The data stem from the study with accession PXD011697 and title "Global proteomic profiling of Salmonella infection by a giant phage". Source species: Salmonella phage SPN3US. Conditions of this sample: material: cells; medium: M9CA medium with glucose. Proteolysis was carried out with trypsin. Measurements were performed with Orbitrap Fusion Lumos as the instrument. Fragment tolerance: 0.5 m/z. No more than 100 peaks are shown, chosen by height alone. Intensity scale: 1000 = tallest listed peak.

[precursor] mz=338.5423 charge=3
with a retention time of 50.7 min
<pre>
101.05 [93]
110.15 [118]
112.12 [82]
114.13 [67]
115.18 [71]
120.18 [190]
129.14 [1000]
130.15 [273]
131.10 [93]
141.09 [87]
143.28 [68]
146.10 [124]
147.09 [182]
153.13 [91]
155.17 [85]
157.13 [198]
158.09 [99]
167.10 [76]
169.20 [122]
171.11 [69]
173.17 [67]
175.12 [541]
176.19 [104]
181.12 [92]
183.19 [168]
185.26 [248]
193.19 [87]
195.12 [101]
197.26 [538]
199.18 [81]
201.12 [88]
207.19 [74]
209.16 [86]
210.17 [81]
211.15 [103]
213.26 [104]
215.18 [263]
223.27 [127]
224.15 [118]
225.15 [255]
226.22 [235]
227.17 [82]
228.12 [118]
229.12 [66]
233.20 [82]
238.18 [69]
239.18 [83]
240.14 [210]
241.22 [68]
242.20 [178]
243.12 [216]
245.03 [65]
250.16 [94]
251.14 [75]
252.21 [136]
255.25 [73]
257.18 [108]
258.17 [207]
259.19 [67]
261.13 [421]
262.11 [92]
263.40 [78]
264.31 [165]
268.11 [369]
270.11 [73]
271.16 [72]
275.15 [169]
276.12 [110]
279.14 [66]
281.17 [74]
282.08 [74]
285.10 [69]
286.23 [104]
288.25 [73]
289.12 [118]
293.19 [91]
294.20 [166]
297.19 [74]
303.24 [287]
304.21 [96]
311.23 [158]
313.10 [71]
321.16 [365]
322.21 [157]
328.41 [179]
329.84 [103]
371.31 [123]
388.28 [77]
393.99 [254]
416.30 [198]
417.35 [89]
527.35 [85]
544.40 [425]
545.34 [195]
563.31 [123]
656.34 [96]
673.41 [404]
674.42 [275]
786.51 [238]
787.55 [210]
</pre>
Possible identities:
- AGVLEQLKR, probability 99%
Intensity explained: 27%; Measured neutral mass: 1012.605 Da
Ion assignments: 101.05 = a2, 129.14 = b2, 157.13 = y1-H2O, 171.11 = b4(2+), 175.12 = y1, 228.12 = b3, 286.23 = y2-NH3, 303.24 = y2, 393.99 = y6(2+), 416.30 = y3, 544.40 = y4, 545.34 = y4 13C, 673.41 = y5, 786.51 = y6